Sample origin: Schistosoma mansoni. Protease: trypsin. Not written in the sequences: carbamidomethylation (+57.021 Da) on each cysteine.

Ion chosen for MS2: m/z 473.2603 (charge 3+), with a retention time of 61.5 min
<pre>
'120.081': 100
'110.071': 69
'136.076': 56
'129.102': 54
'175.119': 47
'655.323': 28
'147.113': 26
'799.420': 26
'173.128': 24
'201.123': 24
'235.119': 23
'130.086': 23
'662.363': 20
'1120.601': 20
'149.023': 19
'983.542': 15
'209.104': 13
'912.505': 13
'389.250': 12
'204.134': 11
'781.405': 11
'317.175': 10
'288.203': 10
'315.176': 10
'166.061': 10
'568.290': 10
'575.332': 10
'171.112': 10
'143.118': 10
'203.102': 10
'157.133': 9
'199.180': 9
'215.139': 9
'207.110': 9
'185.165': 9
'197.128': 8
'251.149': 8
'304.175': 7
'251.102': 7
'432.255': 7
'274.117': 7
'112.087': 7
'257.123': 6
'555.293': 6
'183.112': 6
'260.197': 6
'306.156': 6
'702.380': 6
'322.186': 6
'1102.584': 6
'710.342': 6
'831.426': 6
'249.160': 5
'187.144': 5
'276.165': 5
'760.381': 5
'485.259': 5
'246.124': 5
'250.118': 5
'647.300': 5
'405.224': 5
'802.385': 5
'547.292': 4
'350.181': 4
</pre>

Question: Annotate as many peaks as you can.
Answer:
110.071 → Imm-H
112.087 → Imm-R-NH3
173.128 → a(2)
175.119 → y(1)
183.112 → b(2)-H2O
201.123 → b(2)
276.165 → y(2)
306.156 → PHA internal
322.186 → HAL internal
389.250 → y(3)
575.332 → y(4)
662.363 → y(5)
781.405 → y(6)-H2O
799.420 → y(6)
912.505 → y(7)
983.542 → y(8)
1102.584 → y(9)-H2O
1120.601 → y(9)

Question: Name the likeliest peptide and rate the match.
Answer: LSPHALHSWITR - very high, 99%

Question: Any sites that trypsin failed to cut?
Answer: No missed cleavages.

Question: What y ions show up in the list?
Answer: y1, y2, y3, y4, y5, y6, y7, y8 and y9.